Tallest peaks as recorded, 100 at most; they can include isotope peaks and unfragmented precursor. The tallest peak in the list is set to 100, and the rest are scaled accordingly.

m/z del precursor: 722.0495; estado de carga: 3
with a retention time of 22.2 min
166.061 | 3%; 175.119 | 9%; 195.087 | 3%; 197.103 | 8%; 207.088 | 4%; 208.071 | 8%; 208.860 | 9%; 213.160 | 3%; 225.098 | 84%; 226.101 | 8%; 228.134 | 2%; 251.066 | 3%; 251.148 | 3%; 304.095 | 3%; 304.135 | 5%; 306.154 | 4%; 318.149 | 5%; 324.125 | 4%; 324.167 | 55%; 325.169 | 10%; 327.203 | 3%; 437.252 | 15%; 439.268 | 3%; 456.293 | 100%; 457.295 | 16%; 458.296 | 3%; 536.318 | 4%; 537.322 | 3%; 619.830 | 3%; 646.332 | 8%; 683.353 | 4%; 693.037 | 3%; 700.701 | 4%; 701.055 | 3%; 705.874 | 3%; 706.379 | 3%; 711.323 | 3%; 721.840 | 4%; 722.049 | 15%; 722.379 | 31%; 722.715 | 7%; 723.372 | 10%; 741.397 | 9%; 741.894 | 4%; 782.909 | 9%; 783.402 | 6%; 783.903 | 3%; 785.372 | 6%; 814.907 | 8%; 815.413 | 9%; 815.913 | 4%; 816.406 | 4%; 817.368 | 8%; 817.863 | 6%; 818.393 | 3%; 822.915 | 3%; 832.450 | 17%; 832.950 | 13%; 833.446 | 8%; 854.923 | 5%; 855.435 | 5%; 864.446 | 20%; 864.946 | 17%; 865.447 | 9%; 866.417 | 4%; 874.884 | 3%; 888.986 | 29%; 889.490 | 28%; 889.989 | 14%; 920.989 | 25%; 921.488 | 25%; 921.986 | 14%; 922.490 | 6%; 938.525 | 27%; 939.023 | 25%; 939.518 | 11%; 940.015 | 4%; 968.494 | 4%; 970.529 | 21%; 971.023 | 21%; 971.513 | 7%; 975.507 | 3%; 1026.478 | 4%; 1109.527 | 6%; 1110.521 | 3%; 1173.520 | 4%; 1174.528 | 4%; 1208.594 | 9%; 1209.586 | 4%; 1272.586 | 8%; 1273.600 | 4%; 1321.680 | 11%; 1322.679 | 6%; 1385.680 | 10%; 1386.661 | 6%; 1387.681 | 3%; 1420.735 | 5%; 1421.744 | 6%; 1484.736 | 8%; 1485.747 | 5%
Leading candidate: SHVIVM[+15.9949]AATNRPNSVDPALR
Est. probability: 90%
Other candidates: none
PTMs: oxidation on M6; Error: +2.2 ppm; Cleavages seen: 10 of 19; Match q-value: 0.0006; Measured neutral mass: 2163.127 Da
Annotated peaks: 456.29: y(4), 225.10: b(2), 324.17: b(3), 722.38: parent+++ isotope, 888.99: y(17)-CH4SO++, 889.49: y(17)-CH4SO++ isotope, 938.53: y(18)-CH4SO++, 921.49: y(17)++ isotope, 920.99: y(17)++, 939.02: y(18)-CH4SO++ isotope, 971.02: y(18)++ isotope, 970.53: y(18)++, 864.45: y(16)++, 864.95: y(16)++ isotope, 832.45: y(16)-CH4SO++, 457.30: y(4) isotope, 722.05: parent+++, 437.25: b(4), 889.99: y(17)-CH4SO++ 2nd isotope, 921.99: y(17)++ 2nd isotope, 832.95: y(16)-CH4SO++ isotope, 939.52: y(18)-CH4SO++ 2nd isotope, 325.17: b(3) isotope, 175.12: y(1), 782.91: y(15)-CH4SO++, 741.40: y(14)++, 815.41: y(15)++ isotope, 865.45: y(16)++ 2nd isotope, 814.91: y(15)++, 226.10: b(2) isotope, 833.45: y(16)-CH4SO++ 2nd isotope, 197.10: a(2), 722.72: parent+++ 2nd isotope, 922.49: y(17)++ 3rd isotope, 855.44: y(16)-H2O++, 854.92: b(16)++, 318.15: int. VM[+15.9949]A, 940.02: y(18)-CH4SO++ 3rd isotope, 306.15: b(3)-H2O, 536.32: b(5), 683.35: b(6), 207.09: b(2)-H2O, 741.89: y(14)++ isotope, 815.91: y(15)++ 2nd isotope, 458.30: y(4) 2nd isotope, 693.04: y(19)+++, 619.83: y(11)++, 213.16: int. VI, 706.38: y(13)++ isotope, 705.87: y(13)++, 537.32: b(5) isotope, 439.27: y(4)-NH3

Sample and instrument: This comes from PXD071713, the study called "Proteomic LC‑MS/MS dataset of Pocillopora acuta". Source organism: Pocillopora acuta. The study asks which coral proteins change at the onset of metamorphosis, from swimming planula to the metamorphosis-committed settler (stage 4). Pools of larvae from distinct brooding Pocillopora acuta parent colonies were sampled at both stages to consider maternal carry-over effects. Experimental condition: material: whole larvae (pool of 10); time: stage 4 settler. Proteins were digested with trypsin. Mass spectrometer Q Exactive HF, fragmentation HCD.